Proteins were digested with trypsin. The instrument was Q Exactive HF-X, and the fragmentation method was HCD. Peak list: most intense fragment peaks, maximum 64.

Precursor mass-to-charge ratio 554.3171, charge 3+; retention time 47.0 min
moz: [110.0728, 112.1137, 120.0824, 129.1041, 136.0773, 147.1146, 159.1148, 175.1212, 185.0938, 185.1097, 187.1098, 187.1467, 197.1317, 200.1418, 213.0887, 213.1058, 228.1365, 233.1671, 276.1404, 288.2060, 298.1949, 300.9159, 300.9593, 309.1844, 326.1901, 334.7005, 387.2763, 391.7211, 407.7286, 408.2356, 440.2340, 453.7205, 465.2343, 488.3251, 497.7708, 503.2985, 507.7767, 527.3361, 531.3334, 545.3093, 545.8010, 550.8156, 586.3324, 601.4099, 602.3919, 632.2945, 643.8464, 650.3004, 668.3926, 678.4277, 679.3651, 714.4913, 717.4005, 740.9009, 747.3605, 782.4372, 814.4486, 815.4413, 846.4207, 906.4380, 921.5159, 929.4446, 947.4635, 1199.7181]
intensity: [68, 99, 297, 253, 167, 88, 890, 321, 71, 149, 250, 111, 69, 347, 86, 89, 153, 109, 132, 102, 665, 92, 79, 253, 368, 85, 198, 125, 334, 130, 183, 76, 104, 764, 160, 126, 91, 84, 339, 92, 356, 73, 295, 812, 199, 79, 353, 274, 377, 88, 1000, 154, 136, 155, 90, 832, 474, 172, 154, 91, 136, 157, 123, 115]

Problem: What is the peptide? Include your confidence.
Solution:
1) SVM(ox)KPTEGTILTVIR, high

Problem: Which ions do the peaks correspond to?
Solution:
175.12,y1
288.21,y2
387.28,y3
488.33,y4
601.41,y5
714.49,y6
1199.72,y11
187.11,b2
846.42,b8
947.46,b9
929.44,b9-18
465.23,b9-18^2+
159.11,a2
Another precursor seems to contribute: KWYGDPVPDVIQSR (3+), giving y4 503.30, b5 650.30, y6 717.40, b6 747.36, y7 814.45